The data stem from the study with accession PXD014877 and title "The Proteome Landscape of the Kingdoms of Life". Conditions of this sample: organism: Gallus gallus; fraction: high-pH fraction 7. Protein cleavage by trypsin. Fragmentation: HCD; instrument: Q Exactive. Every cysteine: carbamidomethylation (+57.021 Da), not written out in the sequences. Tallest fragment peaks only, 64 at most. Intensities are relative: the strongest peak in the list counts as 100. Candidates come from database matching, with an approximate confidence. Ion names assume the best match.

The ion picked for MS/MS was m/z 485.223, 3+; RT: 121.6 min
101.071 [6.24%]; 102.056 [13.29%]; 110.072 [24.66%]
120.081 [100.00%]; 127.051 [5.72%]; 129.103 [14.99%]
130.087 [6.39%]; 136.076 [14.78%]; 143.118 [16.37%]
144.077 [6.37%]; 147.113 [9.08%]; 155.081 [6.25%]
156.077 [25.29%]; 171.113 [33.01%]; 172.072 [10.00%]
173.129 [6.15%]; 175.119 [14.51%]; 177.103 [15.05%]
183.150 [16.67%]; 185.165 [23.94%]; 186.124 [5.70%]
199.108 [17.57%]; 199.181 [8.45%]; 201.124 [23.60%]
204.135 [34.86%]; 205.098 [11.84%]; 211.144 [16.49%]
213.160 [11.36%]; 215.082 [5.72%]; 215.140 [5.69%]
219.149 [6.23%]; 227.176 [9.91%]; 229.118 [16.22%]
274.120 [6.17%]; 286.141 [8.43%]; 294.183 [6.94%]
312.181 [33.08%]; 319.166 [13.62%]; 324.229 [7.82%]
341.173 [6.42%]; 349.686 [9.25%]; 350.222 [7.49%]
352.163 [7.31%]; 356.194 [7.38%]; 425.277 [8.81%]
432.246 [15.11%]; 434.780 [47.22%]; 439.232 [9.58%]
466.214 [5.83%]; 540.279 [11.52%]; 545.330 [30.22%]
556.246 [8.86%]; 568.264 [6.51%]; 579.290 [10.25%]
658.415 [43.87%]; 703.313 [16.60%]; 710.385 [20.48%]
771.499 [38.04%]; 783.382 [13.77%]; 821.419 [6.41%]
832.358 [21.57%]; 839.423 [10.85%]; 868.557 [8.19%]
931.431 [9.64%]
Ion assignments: 102.056 -> immonium E; 110.072 -> immonium H; 120.081 -> immonium F; 144.077 -> a2; 172.072 -> b2; 175.119 -> y1; 205.098 -> y3-H2O²⁺; 312.181 -> y2; 352.163 -> y5²⁺; 466.214 -> y7²⁺; 556.246 -> y4; 568.264 -> y9²⁺; 703.313 -> y5; 832.358 -> y6; 931.431 -> y7
Best hit: NGFGFVEFEDHR (99%)
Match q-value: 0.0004
Measured neutral mass: 1452.647 Da
Residues the ladder does not order: N1-G2, G4-F5, E9-D10